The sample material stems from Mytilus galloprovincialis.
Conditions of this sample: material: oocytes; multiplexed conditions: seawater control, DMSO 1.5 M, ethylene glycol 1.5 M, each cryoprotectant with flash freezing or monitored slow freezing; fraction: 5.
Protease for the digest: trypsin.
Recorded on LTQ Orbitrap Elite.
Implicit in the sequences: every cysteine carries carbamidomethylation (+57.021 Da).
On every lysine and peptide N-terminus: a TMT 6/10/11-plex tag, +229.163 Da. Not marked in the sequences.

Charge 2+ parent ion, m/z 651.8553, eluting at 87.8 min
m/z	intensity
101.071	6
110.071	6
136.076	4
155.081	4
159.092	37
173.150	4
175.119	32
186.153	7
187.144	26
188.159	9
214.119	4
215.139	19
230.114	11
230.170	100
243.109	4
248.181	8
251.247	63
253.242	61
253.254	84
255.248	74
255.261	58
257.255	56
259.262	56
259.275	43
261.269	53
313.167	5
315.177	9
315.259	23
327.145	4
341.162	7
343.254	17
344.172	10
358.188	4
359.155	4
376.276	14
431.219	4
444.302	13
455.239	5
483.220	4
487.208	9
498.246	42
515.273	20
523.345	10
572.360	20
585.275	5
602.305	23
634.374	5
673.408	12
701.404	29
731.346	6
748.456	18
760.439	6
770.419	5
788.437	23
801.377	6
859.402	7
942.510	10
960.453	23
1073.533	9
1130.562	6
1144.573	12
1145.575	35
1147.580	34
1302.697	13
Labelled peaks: 175.12 is y1, 515.27 is y4, 602.31 is y5, 731.35 is y6, 859.40 is y7, 960.45 is y8, 343.25 is b1, 444.30 is b2, 572.36 is b3, 701.40 is b4, 788.44 is b5, 942.51 is b7, 344.17 is y2-NH3, 498.25 is y4-NH3, 585.28 is y5-NH3, 770.42 is b5-H2O, 315.26 is a1, 673.41 is a4, 760.44 is a5, 1302.70 is parent, 341.16 is int(PGW), 359.16 is int(TQE), 101.07 is immonium Q, 159.09 is immonium W, 230.17 is cleaved tag
Likeliest peptide: ITQESPGWR
Match confidence: confident
Lower-ranked matches: nothing close
PTMs: only the fixed ones | Monoisotopic mass: 1301.6931 Da | Mass error: +2.3 ppm | Share of listed intensity explained: 37% | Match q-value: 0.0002 | Protein: UPAR/Ly6 domain-containing protein qvr (MGAL_10B077228, A0A8B6GA58) | Residues: 48-56 | Protein's organism: Mytilus galloprovincialis | Residues the ladder does not order: P6-G7